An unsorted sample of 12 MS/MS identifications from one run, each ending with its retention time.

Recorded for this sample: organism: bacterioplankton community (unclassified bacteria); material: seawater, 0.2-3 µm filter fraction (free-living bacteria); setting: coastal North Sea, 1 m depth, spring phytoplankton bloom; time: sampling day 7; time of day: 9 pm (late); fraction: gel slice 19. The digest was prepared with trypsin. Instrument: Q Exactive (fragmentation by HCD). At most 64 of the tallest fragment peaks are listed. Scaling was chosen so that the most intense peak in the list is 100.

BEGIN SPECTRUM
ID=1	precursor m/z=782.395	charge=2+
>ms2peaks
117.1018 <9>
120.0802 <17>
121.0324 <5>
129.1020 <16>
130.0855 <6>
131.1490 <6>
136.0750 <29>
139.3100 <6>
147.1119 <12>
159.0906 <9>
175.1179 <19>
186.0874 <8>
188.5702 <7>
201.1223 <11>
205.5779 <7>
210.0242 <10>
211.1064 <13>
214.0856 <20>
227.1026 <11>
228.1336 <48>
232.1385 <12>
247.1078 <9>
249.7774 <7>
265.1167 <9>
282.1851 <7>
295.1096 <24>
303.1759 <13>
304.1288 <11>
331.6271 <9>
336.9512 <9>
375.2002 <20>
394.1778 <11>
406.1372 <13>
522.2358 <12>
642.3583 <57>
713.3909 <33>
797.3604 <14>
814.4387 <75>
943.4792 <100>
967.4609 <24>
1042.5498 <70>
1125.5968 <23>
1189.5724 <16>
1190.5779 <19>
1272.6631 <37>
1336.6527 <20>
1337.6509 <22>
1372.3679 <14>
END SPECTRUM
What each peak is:
943.4792 y9
814.4387 y8
1042.5498 y10
642.3583 y6
228.1336 b2
713.3909 y7
295.1096 FM(+15.99) internal
1337.6509 y12 M+1
1336.6527 y12
375.2002 b3
175.1179 y1
1190.5779 y11 M+1
120.0802 immonium F
1189.5724 y11
211.1064 b2-NH3
303.1759 y3
522.2358 b4
232.1385 y2
227.1026 PE internal
394.1778 FM(+15.99)V internal
247.1078 M(+15.99)V internal
Proposed peptide: VQFM(+15.99)VETAPELAGR, confident
tR = 75.1 min

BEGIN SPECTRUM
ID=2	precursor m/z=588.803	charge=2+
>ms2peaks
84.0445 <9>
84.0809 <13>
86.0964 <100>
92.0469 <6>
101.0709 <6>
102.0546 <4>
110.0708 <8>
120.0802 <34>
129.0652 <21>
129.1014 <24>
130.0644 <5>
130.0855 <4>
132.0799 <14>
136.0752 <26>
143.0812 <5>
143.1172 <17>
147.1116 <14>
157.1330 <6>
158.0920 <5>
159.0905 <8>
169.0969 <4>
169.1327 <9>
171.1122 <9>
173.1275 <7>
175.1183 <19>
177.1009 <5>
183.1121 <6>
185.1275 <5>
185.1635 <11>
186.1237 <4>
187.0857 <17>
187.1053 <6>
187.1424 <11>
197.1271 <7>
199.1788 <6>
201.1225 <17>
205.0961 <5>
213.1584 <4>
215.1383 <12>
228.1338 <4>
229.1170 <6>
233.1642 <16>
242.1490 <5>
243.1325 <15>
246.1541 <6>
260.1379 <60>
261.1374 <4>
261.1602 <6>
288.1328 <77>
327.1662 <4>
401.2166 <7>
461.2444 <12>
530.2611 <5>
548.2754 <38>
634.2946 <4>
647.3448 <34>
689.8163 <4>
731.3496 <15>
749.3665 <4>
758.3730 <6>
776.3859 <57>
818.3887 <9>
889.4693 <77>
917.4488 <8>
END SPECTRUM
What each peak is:
86.0964 immonium L/I
288.1328 b2
889.4693 y9
260.1379 a2
776.3859 y8
548.2754 y6
647.3448 y7
129.0652 GA internal
175.1183 y1
201.1225 EV-CO internal
243.1325 IE internal
461.2444 y5
215.1383 IE-CO internal
84.0445 immonium E-H2O
159.0905 immonium W
401.2166 b3
758.3730 y8-H2O
229.1170 EV internal
101.0709 GA-CO internal
246.1541 y2
187.1053 VS internal
158.0920 y1-NH3
530.2611 b4
169.0969 VS-H2O internal
102.0546 immonium E
Proposed peptide: TWIEVSGASAR, confident
tR = 63.5 min

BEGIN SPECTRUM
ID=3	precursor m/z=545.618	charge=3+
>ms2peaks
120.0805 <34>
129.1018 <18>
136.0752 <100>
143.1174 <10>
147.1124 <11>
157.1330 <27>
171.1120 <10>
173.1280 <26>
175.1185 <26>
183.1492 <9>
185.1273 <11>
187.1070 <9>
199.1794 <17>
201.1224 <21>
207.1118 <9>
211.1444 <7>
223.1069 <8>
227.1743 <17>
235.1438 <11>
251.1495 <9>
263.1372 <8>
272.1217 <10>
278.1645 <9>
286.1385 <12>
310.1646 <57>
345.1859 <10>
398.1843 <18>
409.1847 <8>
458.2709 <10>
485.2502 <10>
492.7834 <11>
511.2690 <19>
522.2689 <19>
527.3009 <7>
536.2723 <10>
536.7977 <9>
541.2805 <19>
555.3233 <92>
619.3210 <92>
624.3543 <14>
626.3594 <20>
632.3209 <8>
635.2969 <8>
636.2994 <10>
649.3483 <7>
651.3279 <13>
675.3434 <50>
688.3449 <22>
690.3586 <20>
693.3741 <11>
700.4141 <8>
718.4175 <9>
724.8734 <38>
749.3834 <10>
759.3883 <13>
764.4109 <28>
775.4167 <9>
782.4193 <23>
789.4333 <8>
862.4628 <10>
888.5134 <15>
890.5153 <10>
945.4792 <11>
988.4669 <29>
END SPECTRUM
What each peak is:
136.0752 immonium Y
619.3210 y5
555.3233 y5-CH4SO
310.1646 y5^2
764.4109 b7-H2O
175.1185 y1
782.4193 b7
690.3586 y6
626.3594 y6-CH4SO
511.2690 b4
522.2689 y4
398.1843 b3
624.3543 b5
945.4792 b8
693.3741 b6-H2O
458.2709 y4-CH4SO
345.1859 y3-CH4SO
278.1645 y5-CH4SO^2
251.1495 b2
718.4175 b7-CH4SO
409.1847 y3
Proposed peptide: LHM(+15.99)LISAYAPLM(+15.99)SR, confident
tR = 72.1 min

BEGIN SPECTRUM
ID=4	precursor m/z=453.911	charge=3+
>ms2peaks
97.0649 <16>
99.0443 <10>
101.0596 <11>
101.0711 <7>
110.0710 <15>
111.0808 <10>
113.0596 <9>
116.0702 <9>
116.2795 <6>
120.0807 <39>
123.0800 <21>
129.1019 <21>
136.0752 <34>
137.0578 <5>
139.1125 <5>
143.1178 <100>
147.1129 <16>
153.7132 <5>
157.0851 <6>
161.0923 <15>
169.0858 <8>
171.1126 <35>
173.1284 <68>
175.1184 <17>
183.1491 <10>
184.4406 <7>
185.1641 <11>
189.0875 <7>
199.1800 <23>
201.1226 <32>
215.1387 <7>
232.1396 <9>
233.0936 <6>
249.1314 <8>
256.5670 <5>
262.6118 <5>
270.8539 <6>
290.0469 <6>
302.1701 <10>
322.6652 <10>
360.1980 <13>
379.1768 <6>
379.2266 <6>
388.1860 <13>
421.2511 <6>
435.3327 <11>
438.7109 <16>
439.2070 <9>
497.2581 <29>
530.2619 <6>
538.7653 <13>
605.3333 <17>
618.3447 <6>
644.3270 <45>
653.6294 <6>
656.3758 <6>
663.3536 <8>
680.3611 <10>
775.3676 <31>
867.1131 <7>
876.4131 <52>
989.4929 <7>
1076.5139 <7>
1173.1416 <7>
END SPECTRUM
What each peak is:
143.1178 a2
173.1284 LS-CO internal
876.4131 y7
644.3270 y5
120.0807 immonium F
171.1126 b2
201.1226 LS internal
775.3676 y6
497.2581 y4
175.1184 y1
438.7109 y7^2
110.0710 immonium H
388.1860 y6^2
360.1980 y3
538.7653 y9^2
322.6652 y5^2
302.1701 SLT internal
680.3611 p^2
232.1396 y2
249.1314 y4^2
101.0711 immonium Q
989.4929 y8
1076.5139 y9
215.1387 LT internal
530.2619 y9-NH3^2
233.0936 TM internal
Proposed peptide: AVLSLTMFHQGR, confident
tR = 81.7 min

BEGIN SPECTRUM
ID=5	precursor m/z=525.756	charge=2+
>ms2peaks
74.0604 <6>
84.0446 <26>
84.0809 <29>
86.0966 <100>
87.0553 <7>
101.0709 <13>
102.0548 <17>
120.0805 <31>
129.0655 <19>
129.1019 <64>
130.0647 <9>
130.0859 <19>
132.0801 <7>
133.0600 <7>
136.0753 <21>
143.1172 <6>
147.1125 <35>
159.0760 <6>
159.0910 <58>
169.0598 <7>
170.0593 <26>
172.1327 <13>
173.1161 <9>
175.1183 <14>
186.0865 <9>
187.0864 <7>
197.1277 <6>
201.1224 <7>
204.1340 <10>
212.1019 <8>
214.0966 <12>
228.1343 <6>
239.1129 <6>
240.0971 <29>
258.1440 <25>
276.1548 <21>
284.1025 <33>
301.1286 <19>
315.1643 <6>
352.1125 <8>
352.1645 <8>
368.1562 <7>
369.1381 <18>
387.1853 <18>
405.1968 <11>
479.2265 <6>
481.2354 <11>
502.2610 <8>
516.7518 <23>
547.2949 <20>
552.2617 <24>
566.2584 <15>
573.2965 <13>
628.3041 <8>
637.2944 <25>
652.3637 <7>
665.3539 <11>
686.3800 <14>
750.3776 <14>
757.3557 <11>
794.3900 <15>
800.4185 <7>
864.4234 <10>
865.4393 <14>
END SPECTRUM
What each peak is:
86.0966 immonium L/I
129.1019 y1-H2O
159.0910 immonium W
147.1125 y1
284.1025 b2-NH3
84.0809 immonium K-NH3
84.0446 immonium Q-NH3
637.2944 y6
516.7518 p-H2O^2
130.0859 y1-NH3
301.1286 b2
566.2584 y5
750.3776 y7
686.3800 y7-CH4SO
101.0709 immonium Q
573.2965 y6-CH4SO
204.1340 y2
864.4234 y8
502.2610 y5-CH4SO
87.0553 immonium N
800.4185 y8-CH4SO
315.1643 y3-NH3
479.2265 y4
Proposed peptide: WNLASM(+15.99)QGK, confident
tR = 46.9 min

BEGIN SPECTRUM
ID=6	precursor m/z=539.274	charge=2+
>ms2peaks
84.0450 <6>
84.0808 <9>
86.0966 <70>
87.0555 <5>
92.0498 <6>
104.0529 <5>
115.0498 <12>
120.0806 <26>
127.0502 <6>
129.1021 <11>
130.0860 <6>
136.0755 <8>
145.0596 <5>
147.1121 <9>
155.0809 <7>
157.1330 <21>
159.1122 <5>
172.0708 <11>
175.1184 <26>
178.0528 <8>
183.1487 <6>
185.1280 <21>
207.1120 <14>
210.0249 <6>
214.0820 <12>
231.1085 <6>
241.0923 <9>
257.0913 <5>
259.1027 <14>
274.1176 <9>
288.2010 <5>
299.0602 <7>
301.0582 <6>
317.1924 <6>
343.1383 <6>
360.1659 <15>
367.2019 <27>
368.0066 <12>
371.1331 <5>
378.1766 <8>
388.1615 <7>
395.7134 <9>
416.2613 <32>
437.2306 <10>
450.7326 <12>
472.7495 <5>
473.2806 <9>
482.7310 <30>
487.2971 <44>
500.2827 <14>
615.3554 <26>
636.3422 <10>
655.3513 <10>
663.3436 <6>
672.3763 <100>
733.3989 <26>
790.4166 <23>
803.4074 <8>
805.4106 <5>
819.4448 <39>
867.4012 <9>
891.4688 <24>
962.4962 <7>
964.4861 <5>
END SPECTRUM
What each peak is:
672.3763 y7
86.0966 immonium L/I
487.2971 y5
819.4448 y8
416.2613 y4
615.3554 y6
120.0806 immonium F
175.1184 y1
157.1330 AI-CO internal
185.1280 AI internal
259.1027 b4
115.0498 b2
172.0708 b3
655.3513 y7-NH3
241.0923 b4-H2O
388.1615 b5-H2O
84.0450 immonium Q-NH3
231.1085 a4
127.0502 GS-H2O internal
87.0555 a2
145.0596 GS internal
288.2010 y2
Proposed peptide: GGGSFGQAGAIR, confident
tR = 41.3 min

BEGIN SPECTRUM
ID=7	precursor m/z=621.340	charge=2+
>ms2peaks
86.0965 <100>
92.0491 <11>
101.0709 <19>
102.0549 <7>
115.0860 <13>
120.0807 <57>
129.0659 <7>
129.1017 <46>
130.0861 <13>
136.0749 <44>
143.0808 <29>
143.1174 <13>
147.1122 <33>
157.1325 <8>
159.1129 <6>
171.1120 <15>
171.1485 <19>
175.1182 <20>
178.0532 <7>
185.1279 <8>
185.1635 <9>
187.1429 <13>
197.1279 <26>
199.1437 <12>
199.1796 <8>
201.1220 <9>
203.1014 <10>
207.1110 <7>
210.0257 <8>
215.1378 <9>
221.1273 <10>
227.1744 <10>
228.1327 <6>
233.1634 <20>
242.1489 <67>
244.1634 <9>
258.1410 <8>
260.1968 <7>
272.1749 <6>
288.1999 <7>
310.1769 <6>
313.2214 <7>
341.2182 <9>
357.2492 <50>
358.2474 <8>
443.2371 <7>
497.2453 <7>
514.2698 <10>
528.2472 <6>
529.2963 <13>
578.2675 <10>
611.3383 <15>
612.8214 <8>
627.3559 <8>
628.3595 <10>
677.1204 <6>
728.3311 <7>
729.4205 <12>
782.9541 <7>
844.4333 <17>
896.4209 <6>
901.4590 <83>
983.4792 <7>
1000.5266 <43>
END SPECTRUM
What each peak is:
86.0965 immonium L/I
901.4590 y9
242.1489 b3
357.2492 y3
129.1017 y1-H2O
1000.5266 y10
147.1122 y1
143.0808 b2
171.1485 VV-CO internal
844.4333 y8
171.1120 AV internal
611.3383 y6-NH3
115.0860 a2
143.1174 AV-CO internal
130.0861 y1-NH3
529.2963 y5
199.1437 VV internal
729.4205 y7
628.3595 y6
341.2182 b4
201.1220 TV internal
612.8214 p-NH3^2
313.2214 a4
260.1968 y2
Proposed peptide: AAVVGDTVGDPLK, confident
tR = 61.7 min

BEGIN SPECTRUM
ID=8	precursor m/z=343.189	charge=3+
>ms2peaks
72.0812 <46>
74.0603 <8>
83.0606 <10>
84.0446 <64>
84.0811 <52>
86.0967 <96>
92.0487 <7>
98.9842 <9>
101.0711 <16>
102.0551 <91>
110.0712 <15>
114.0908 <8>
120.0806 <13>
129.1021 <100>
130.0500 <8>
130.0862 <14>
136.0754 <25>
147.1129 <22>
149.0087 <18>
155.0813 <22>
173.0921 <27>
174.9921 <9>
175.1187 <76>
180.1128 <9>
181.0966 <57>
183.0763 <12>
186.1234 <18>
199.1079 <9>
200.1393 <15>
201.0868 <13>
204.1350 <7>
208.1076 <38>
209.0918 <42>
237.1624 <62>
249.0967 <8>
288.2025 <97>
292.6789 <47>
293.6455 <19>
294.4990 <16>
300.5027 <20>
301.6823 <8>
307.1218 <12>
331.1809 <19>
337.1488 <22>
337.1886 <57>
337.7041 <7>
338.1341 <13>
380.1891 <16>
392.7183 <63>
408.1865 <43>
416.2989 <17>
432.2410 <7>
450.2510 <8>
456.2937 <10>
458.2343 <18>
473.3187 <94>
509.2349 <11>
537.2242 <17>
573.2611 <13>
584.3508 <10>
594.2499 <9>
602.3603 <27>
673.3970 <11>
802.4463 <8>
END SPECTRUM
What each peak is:
288.2025 y2
86.0967 immonium L/I
473.3187 y4
102.0551 immonium E
175.1187 y1
84.0446 immonium E-H2O
392.7183 y7-H2O^2
237.1624 y4^2
337.1886 p-H2O^3
84.0811 immonium K-NH3
292.6789 y5-H2O^2
408.1865 b4-H2O
209.0918 b2-NH3
208.1076 b2-H2O
602.3603 y5
173.0921 EA-CO internal
337.1488 b3-H2O
300.5027 y8^3
186.1234 GK internal
416.2989 y3
537.2242 b5-H2O
101.0711 a1
200.1393 y3-NH3^2
201.0868 EA internal
338.1341 b3-NH3
183.0763 EA-H2O internal
673.3970 y6
456.2937 y4-NH3
584.3508 y5-H2O
594.2499 b6-H2O
450.2510 y8^2
301.6823 y5^2
802.4463 y7
Proposed peptide: QPEAEGKIR, confident
tR = 17.9 min

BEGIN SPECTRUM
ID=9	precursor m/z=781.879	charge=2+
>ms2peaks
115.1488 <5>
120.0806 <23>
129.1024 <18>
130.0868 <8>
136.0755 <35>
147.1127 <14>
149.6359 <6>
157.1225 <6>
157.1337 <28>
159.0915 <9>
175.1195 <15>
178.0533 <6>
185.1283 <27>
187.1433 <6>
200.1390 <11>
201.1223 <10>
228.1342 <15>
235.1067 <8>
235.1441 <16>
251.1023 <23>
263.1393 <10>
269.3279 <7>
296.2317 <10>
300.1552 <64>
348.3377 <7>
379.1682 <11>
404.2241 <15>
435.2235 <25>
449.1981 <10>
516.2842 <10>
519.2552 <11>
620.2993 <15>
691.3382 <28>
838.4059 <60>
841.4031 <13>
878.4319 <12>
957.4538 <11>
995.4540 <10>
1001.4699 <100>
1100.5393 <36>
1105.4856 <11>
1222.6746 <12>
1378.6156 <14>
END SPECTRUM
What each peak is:
1001.4699 y8
300.1552 b3
838.4059 y7
1100.5393 y9
136.0755 immonium Y
157.1337 a2
691.3382 y6
185.1283 b2
120.0806 immonium F
235.1441 YV-CO internal
620.2993 y5
175.1195 y1
404.2241 y3
1378.6156 y11
519.2552 y4
263.1393 YV internal
Proposed peptide: ALDYVYFATDTQR, confident
tR = 87.1 min

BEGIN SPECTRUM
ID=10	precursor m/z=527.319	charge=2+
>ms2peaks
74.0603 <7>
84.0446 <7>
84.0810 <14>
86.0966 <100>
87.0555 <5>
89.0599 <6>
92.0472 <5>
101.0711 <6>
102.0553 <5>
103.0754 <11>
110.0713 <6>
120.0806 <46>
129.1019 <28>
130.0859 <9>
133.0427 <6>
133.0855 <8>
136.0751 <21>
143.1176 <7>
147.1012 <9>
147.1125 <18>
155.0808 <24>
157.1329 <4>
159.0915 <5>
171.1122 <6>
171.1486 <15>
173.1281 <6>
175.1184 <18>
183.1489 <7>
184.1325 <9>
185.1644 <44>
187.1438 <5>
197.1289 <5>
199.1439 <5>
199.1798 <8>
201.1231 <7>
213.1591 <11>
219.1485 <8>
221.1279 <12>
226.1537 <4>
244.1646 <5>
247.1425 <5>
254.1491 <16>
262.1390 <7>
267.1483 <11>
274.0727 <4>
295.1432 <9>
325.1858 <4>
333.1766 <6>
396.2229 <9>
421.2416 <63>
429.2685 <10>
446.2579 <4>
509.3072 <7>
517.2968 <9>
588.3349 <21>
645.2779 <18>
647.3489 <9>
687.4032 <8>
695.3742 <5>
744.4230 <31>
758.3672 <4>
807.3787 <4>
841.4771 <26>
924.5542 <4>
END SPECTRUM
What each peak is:
86.0966 immonium L/I
421.2416 y9^2
185.1644 a2
744.4230 y8
129.1019 y1-H2O
841.4771 y9
155.0808 PG internal
588.3349 y6
147.1125 y1
254.1491 PGV internal
84.0810 immonium K-NH3
213.1591 b2
517.2968 y5
396.2229 PGVAA internal
130.0859 y1-NH3
687.4032 y7
143.1176 VA-CO internal
509.3072 PGVAAL internal
262.1390 y2
171.1122 VA internal
333.1766 y3
325.1858 PGVA internal
446.2579 y4
Proposed peptide: VLPGVAALADK, confident
tR = 70.9 min

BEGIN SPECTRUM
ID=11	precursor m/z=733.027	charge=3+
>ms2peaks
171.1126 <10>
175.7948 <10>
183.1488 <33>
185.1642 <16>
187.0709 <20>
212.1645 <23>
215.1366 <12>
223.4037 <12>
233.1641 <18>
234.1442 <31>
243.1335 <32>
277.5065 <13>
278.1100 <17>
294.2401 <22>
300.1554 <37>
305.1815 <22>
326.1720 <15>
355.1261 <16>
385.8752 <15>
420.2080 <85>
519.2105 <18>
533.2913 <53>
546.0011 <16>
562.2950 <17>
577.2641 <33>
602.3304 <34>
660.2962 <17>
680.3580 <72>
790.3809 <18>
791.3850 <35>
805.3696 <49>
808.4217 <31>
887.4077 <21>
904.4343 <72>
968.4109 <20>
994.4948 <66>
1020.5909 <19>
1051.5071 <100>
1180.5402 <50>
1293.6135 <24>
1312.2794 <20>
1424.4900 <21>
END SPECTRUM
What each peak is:
1051.5071 y10
420.2080 y4
904.4343 b8
680.3580 y6
994.4948 y9
533.2913 y5
1180.5402 y11
805.3696 b7
300.1554 b3
791.3850 y7-NH3
577.2641 b5
243.1335 LE internal
234.1442 y2
808.4217 y7
1293.6135 y12
305.1815 y3
887.4077 b8-NH3
187.0709 GE internal
215.1366 LE-CO internal
171.1126 b2
Proposed peptide: LGEYNIDVLEGGEQFIDASK, confident
tR = 114.7 min

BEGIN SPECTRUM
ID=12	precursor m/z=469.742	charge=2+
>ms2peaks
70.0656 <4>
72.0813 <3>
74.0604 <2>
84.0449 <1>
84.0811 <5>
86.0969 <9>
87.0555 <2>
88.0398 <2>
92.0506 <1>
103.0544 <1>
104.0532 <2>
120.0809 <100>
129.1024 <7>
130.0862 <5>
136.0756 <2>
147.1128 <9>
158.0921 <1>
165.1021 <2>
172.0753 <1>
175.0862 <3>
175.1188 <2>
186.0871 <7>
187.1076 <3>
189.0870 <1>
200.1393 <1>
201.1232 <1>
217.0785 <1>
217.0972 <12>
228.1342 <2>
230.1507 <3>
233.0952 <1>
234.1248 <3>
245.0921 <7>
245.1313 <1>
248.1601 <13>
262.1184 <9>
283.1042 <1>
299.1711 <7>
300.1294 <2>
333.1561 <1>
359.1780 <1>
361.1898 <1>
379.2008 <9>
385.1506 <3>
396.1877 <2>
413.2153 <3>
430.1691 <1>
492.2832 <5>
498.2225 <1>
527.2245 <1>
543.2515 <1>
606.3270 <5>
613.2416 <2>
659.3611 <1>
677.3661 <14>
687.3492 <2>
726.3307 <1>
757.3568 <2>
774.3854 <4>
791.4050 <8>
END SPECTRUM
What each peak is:
120.0809 immonium F
677.3661 y6
248.1601 y2
262.1184 b2
86.0969 immonium L/I
379.2008 y3
147.1128 y1
791.4050 y7
129.1024 y1-H2O
299.1711 ANL internal
245.0921 b2-NH3
186.0871 NA internal
84.0811 immonium K-NH3
606.3270 y5
492.2832 y4
130.0862 y1-NH3
774.3854 y7-NH3
234.1248 a2
230.1507 y2-H2O
413.2153 NANL internal
300.1294 NAN internal
104.0532 immonium M
87.0555 immonium N
228.1342 NL internal
74.0604 immonium T
233.0952 MT internal
158.0921 NA-CO internal
200.1393 NL-CO internal
333.1561 b3
430.1691 b4-NH3
245.1313 LM internal
543.2515 b5-NH3
361.1898 y3-H2O
Proposed peptide: FNANLMTK, confident
tR = 52.0 min